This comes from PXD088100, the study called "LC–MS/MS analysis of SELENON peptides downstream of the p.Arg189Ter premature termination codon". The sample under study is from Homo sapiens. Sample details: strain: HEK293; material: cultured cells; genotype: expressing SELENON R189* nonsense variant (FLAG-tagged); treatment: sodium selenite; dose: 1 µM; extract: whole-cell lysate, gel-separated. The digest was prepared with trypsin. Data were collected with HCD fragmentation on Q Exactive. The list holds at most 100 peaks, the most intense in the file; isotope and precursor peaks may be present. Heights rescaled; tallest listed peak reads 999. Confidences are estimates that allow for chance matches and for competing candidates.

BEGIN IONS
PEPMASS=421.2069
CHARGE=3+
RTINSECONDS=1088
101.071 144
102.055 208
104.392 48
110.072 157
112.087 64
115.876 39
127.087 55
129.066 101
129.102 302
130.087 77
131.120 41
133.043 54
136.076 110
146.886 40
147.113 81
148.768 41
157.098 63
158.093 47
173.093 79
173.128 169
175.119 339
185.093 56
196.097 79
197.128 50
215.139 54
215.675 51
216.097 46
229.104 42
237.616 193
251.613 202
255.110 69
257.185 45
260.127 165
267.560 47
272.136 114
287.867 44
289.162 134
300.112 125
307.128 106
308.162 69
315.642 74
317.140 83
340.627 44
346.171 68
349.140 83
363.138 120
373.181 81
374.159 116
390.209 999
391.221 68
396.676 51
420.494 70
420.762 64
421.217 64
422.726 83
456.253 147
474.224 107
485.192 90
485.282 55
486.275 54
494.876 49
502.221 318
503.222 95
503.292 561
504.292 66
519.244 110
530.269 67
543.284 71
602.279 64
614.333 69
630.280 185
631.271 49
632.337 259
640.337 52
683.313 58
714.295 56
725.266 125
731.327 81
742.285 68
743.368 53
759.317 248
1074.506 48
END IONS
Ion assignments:
175.119	y1
289.162	y2
390.209	y3
503.292	y4
632.337	y5
317.140	b2
374.159	b3
502.221	b4
251.613	b4(2+)
630.280	b5
315.642	b5(2+)
759.317	b6
158.093	y1-NH3
272.136	y2-NH3
373.181	y3-NH3
485.282	y4-H2O
614.333	y5-H2O
308.162	y5-NH3(2+)
743.368	y6-NH3
300.112	b2-NH3
485.192	b4-NH3
307.128	b5-NH3(2+)
742.285	b6-NH3
133.043	a1
346.171	a3
474.224	a4
602.279	a5
731.327	a6
197.128	int. IT-H2O
215.139	int. IT
216.097	int. TN
101.071	Imm-Q
102.055	Imm-E
112.087	Imm-R-NH3
503.222	b4 M+1
504.292	y4 M+1
Best match: C[Carbamidomethyl]RGQQEITNR (99%)
PTMs: carbamidomethylation on C1; Theoretical neutral mass: 1260.5993 Da; Precursor error: -0.4 ppm; Cleavages seen: 8 of 9; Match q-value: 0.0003; Organism: Homo sapiens; Observed mass: 1260.599 Da; Residues whose order the peaks leave open: C1-R2